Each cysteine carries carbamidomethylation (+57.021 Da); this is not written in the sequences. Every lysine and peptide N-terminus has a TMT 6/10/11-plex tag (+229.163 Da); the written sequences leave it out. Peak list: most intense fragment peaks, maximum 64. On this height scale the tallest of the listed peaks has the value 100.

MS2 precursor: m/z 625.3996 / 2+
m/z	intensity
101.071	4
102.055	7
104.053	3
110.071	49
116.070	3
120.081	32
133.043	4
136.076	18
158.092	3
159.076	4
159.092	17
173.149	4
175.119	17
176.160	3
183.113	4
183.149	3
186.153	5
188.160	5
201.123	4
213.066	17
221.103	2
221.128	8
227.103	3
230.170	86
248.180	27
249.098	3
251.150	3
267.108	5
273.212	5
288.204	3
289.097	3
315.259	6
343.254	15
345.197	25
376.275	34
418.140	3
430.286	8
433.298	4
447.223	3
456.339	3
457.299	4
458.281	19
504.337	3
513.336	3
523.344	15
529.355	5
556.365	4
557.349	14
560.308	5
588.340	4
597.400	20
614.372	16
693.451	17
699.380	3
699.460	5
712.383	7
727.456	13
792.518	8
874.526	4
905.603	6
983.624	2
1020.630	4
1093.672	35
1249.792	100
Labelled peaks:
- 376.28: y1+ +K
- 523.34: y2+ +F
- 693.45: y4+ +GI
- 792.52: y5+ +V
- 905.60: y6+ +L
- 345.20: b1+ +D
- 458.28: b2+ +L
- 557.35: b3+ +V
- 614.37: b4+ +G
- 727.46: b5+ +I
- 874.53: b6+ +F
- 430.29: a2+
- 529.36: a3+
- 699.46: a5+
- 1249.79: precursor+
- 120.08: immonium F
- 230.17: whole tag
Likeliest peptide: DLVGIFK (prob. 99%)
PTMs: only the fixed ones
Chemical formula: C54[13C]8H102N10[15N]2O14
Precursor mass error: -0.1 ppm
Intensity explained: 53%
Bond coverage: 6 of 6
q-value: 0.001
From protein: WD repeat, SAM and U-box domain-containing protein 1 (WDSUB1, Q8N9V3)
Organism: Homo sapiens
Precursor neutral mass: 1248.785 Da

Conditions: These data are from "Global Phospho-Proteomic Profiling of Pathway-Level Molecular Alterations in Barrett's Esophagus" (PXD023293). The sample derives from Homo sapiens. Sample conditions: material: esophageal biopsy; multiplexed: Barrett's esophagus, paired adjacent normal and non-Barrett's control biopsies. Proteins were subjected to digestion with trypsin. Acquisition instrument: Q Exactive HF-X. The software merged each recognised isotope cluster into one peak at charge 1.